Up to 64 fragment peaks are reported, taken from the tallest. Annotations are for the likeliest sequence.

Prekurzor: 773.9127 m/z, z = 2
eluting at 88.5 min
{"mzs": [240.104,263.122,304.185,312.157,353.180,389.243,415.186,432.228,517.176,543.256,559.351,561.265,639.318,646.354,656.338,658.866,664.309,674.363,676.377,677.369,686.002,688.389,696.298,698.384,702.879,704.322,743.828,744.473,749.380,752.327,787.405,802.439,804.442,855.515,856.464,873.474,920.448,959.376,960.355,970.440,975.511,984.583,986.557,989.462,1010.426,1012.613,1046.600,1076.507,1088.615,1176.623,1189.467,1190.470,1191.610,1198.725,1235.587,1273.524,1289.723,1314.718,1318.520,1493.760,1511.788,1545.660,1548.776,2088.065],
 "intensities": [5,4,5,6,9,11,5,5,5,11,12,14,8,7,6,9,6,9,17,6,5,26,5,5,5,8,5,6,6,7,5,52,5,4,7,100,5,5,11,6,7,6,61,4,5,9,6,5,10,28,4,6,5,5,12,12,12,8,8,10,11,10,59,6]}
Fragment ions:
  389.243 y3 +ITR
  559.351 y5 +GL
  688.389 y6 +E
  802.439 y7 +N
  873.474 y8 +A
  986.557 y9 +L
  1176.623 y10 +W(kyn)
  1289.723 y11 +L
  561.265 b4
  674.363 b5 +L
  856.464 y8-NH3
  353.180 b3-H2O
  543.256 b4-H2O
  656.338 b5-H2O
  970.440 b8-H2O
  646.354 a5
Best match: EQLW(kyn)LANEGLITR
Conf.: 0.90
Lower-ranked matches: -
PTMs: oxidation to kynurenine on W4
Chemical formula: C68H111N19O22
Precursor mass error: -2.8 ppm
Matched intensity: 50%
Bond coverage: 8 of 12
Order taken from the database: E1-Q2, G9-L10, I11-R13

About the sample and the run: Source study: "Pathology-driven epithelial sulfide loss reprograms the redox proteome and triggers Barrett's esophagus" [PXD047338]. Sample from Homo sapiens. Recorded for this sample: material: esophageal biopsy. Proteins were digested with trypsin. Mass spectrometer used: timsTOF Pro 2.